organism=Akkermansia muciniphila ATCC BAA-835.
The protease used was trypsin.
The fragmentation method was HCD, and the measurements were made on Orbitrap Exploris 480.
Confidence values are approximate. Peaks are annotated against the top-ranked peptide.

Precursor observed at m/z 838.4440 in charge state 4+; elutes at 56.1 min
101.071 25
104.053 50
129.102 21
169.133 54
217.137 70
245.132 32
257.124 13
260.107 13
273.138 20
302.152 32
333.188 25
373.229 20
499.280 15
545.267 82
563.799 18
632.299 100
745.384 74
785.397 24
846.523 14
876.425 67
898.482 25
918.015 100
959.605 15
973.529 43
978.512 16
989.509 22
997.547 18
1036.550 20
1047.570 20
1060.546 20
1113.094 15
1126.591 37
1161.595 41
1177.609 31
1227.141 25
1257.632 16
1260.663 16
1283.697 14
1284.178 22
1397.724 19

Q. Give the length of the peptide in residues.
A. 30 residues.

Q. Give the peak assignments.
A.
- 333.188: y3
- 545.267: y5
- 273.138: y5^2
- 632.299: y6
- 745.384: y7
- 876.425: y8
- 989.509: y9
- 1060.546: y10
- 1161.595: y11
- 1260.663: y12
- 1397.724: y13
- 918.015: y17^2
- 1047.570: y19^2
- 1113.094: y20^2
- 1177.609: y21^2
- 1227.141: y22^2
- 245.132: b2
- 302.152: b3
- 785.397: b7
- 898.482: b8
- 997.547: b9
- 1126.591: b10
- 1257.632: b11
- 973.529: y18-NH3^2
- 217.137: a2
- 257.124: internal-QQ
- 260.107: internal-MQ
- 101.071: Imm-Q
- 104.053: Imm-M

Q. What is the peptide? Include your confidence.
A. LMGVQQQLVEMMQPIVKHVTAIMLSPDASR
Certainty: 99%
Alternative assignments: none